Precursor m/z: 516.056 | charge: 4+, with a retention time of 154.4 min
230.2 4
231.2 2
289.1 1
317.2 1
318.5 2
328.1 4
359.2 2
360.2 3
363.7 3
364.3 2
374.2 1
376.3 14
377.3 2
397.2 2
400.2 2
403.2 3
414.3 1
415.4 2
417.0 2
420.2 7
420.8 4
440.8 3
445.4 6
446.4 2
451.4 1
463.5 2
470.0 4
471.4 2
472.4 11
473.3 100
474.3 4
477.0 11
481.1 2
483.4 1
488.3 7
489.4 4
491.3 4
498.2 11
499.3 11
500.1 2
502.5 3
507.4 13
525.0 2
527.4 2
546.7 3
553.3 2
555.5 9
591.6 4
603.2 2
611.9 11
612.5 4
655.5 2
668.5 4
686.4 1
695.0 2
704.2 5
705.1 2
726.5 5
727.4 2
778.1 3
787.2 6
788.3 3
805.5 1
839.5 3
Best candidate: (+229.16)-ALLQAILQTEDM(+15.99)LK(+229.16) (confidence 99%)
Mods: a TMT 6/10/11-plex tag on the N-terminus, oxidation on M12 and a TMT 6/10/11-plex tag on K14; Bond coverage: 4 of 13; Protein: Desmoplakin (DSP, P15924); Residues: 772-785; Order not fixed by the main ion series: A1-A5, Q8-L13
Annotated peaks:
m/z 376.3: y1 +K(+229.16)
m/z 555.5: y7^2
m/z 611.9: y8^2 +L
m/z 668.5: y9^2 +I
m/z 726.5: b5
m/z 839.5: b6 +I
m/z 477.0: b7^2 +L
m/z 472.4: y2-NH3
m/z 377.3: y1 iso1
m/z 727.4: b5 iso1

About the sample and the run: The sample was sourced from Homo sapiens. Experimental condition: fraction: 17. Proteolytic enzyme: trypsin. Acquisition details: instrument Orbitrap Fusion Lumos, fragmentation CID. Fragment tolerance: 0.5 m/z.